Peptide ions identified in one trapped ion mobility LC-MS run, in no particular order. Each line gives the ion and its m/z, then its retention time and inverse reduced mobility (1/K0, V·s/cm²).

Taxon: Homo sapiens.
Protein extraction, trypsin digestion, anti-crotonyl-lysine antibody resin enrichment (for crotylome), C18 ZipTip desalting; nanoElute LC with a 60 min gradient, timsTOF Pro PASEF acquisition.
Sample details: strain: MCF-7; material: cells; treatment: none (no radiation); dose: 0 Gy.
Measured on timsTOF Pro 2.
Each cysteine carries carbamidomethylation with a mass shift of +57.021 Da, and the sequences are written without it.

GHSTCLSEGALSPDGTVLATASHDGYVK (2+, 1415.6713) RT 39.8 min; 1/K0 = 1.346
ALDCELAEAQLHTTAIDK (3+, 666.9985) RT 38.2 min; 1/K0 = 0.945
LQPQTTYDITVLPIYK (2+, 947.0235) RT 64.6 min; 1/K0 = 1.179
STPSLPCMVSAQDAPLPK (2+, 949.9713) RT 51.0 min; 1/K0 = 1.192
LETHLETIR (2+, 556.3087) RT 13.8 min; 1/K0 = 0.898
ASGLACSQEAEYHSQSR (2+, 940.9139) RT 6.7 min; 1/K0 = 1.149
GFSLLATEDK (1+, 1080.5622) RT 34.9 min; 1/K0 = 1.220
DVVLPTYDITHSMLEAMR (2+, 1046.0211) RT 77.9 min; 1/K0 = 1.257
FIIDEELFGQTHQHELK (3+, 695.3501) RT 48.4 min; 1/K0 = 0.955
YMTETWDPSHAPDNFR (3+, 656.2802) RT 37.2 min; 1/K0 = 0.862
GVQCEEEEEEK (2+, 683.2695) RT 4.0 min; 1/K0 = 0.952
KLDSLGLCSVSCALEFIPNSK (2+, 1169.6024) RT 72.4 min; 1/K0 = 1.268
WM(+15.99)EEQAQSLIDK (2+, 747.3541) RT 29.6 min; 1/K0 = 1.020
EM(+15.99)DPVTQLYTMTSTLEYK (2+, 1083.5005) RT 75.9 min; 1/K0 = 1.240
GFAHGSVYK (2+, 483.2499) RT 5.1 min; 1/K0 = 0.837
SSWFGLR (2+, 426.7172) RT 38.0 min; 1/K0 = 0.777
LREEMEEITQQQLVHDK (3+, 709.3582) RT 27.1 min; 1/K0 = 0.953
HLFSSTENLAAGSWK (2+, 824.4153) RT 36.0 min; 1/K0 = 1.076
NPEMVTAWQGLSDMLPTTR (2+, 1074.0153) RT 77.9 min; 1/K0 = 1.209
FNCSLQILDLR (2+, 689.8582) RT 59.4 min; 1/K0 = 0.991
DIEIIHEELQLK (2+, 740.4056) RT 50.9 min; 1/K0 = 1.062
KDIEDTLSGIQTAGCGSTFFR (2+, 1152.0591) RT 57.1 min; 1/K0 = 1.237
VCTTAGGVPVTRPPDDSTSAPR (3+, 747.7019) RT 18.1 min; 1/K0 = 0.910
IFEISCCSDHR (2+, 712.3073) RT 16.6 min; 1/K0 = 1.014
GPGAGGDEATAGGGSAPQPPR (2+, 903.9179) RT 9.4 min; 1/K0 = 1.078
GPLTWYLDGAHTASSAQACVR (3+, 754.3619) RT 46.9 min; 1/K0 = 0.904
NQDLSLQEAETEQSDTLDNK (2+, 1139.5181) RT 32.9 min; 1/K0 = 1.251
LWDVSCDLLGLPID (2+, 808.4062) RT 88.3 min; 1/K0 = 1.041
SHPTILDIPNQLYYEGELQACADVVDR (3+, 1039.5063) RT 76.0 min; 1/K0 = 1.066
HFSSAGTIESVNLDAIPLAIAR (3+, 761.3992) RT 69.8 min; 1/K0 = 0.929
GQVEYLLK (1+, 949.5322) RT 24.2 min; 1/K0 = 1.257
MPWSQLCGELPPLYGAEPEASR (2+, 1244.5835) RT 74.7 min; 1/K0 = 1.290
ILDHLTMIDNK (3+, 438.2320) RT 31.8 min; 1/K0 = 0.769
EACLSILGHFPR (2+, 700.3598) RT 45.9 min; 1/K0 = 1.017
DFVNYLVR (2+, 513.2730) RT 49.0 min; 1/K0 = 0.873
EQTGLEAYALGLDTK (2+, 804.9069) RT 50.9 min; 1/K0 = 1.063
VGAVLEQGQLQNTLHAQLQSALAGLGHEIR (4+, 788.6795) RT 76.9 min; 1/K0 = 1.024
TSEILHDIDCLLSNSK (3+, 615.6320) RT 67.9 min; 1/K0 = 0.867
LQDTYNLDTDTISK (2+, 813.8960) RT 31.2 min; 1/K0 = 1.073
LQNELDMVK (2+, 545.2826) RT 24.3 min; 1/K0 = 0.890
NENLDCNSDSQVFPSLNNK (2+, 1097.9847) RT 37.5 min; 1/K0 = 1.209
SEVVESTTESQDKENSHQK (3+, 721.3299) RT 0.8 min; 1/K0 = 0.938
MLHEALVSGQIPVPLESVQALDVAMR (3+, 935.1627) RT 78.9 min; 1/K0 = 1.028
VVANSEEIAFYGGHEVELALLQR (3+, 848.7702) RT 69.6 min; 1/K0 = 0.966
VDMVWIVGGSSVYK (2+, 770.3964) RT 62.5 min; 1/K0 = 1.047
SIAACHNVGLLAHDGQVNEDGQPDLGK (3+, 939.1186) RT 29.8 min; 1/K0 = 1.033
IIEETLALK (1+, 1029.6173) RT 32.7 min; 1/K0 = 1.200